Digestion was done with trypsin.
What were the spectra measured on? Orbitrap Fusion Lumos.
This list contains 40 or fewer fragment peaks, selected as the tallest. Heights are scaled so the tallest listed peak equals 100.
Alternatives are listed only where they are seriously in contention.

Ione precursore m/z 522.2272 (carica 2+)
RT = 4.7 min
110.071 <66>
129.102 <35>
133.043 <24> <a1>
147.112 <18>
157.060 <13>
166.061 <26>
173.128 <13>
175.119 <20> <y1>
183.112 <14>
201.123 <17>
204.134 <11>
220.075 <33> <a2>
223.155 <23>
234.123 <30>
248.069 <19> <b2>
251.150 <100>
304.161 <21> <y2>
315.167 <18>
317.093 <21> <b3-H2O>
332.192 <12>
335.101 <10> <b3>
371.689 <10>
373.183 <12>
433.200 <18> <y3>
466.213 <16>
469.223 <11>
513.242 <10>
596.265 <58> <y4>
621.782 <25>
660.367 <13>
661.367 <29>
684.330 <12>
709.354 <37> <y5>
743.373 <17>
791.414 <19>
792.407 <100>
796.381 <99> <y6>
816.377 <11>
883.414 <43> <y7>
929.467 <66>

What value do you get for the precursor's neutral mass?
That works out to 1042.440 Da: (m/z − 1.00728) × 2.

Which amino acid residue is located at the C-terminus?
R (arginine).

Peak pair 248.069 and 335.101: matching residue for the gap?
The interval measures 87.032 and matches serine (S), residue mass 87.032.

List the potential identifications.
C[Carbamidomethyl]SSLYEER
Match confidence: 0.99

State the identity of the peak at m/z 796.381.
The ion at m/z 796.381 is y6, corresponding to the last 6 residues (SLYEER), charge 1+.

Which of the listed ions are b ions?
b2 and b3.

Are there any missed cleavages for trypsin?
Zero.

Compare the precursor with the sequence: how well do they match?
+0.8 ppm, based on a calculated m/z of 522.2268.